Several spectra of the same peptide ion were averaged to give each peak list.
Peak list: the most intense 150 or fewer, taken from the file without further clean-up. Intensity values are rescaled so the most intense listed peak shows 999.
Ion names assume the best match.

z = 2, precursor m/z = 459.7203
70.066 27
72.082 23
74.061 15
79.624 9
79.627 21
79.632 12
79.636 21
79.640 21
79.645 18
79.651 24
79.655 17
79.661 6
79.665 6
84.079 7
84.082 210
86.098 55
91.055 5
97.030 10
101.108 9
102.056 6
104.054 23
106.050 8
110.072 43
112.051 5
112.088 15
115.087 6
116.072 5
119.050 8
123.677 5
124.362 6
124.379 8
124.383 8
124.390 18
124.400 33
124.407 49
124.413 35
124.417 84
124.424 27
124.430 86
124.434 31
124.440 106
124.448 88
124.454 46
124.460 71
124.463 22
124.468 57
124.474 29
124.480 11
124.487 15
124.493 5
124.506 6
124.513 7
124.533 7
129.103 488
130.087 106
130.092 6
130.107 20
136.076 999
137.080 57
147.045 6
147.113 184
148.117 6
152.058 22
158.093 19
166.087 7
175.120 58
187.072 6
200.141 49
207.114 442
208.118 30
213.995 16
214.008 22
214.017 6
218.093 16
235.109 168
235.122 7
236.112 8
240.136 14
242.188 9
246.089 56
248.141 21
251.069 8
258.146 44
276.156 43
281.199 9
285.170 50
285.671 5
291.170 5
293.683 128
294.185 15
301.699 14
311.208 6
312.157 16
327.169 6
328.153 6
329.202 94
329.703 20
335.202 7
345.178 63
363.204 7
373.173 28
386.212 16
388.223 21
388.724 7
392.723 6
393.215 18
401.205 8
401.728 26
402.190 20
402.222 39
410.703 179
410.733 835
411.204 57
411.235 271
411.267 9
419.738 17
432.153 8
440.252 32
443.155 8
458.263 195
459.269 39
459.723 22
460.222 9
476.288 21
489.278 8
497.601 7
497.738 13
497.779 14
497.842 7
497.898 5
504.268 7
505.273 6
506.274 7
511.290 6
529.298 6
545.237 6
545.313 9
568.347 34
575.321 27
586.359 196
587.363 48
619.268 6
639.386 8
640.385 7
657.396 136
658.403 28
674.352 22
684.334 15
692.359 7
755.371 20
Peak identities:
84.082 immonium K-NH3
86.098 immonium L/I
101.108 immonium K
102.056 immonium E
129.103 y1-H2O
130.087 y1-NH3
130.107 y1-H2O 13C
136.076 immonium Y
137.080 immonium Y 13C
147.113 y1
148.117 y1 13C
200.141 internal-AK
207.114 a2
208.118 a2 13C
235.109 b2
236.112 b2 13C
242.188 internal-KL
258.146 y2-H2O
276.156 y2
293.683 y5-H3PO4++
294.185 y5-H3PO4++ 13C
329.202 y6-H3PO4++
329.703 y6-H3PO4++ 13C
345.178 y3-H3PO4
363.204 b3
410.733 precursor-H3PO4++
411.235 precursor-H3PO4++ 13C
443.155 y3
459.723 precursor++
460.222 precursor++ 13C
476.288 b4
545.313 b5-H3PO4
586.359 y5-H3PO4
587.363 y5-H3PO4 13C
657.396 y6-H3PO4
658.403 y6-H3PO4 13C
674.352 b6-H3PO4
684.334 y5
755.371 y6
Peptide: YAKLS(ph)EK
How sure: 99%
Molecular formula: C38H64N9O15P | Calculated monoisotopic mass: 917.4259 Da | Intensity explained: 66% | Bond coverage: 6 of 6

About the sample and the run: The sample was taken from Escherichia coli. The fragmentation method was HCD.